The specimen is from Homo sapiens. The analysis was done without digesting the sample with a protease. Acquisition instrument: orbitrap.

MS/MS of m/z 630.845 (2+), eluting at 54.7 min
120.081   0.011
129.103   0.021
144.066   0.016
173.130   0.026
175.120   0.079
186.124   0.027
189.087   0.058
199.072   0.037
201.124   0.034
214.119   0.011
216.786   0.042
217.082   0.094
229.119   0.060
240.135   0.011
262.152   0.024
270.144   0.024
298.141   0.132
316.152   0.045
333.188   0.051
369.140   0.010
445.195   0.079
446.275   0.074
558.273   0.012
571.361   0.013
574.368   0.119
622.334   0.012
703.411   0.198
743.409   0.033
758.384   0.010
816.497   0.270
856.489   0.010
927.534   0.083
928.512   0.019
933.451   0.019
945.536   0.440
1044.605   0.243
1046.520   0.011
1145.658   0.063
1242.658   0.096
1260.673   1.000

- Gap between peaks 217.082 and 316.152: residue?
  Here the gap is 99.070, a match for valine (V) with its residue mass of 99.068.

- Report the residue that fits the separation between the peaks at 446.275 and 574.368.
  Here the gap is 128.093, a match for lysine (K) with its residue mass of 128.095.

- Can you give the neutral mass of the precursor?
  Multiplying (m/z − 1.00728) by 2 gives a neutral mass of 1259.675 Da.

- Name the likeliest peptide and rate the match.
  DTVELEKLASR - 99%

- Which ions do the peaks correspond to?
  internal-TV-CO (173.130) | y1 (175.120) | a2 (189.087) | b2-H2O (199.072) | internal-TV (201.124) | b2 (217.082) | internal-VE (229.119) | y2 (262.152) | b3-H2O (298.141) | b3 (316.152) | y3 (333.188) | b4 (445.195) | y4 (446.275) | b5 (558.273) | y5 (574.368) | prec-NH3^2+ (622.334) | y6 (703.411) | y7 (816.497) | y8-H2O (927.534) | b8 (928.512) | y8 (945.536) | y9 (1044.605) | y10 (1145.658)

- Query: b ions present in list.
  b2, b3, b4, b5 and b8.

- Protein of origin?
  DNA topoisomerase 3-alpha (TOP3A, Q13472), residues 328 to 338.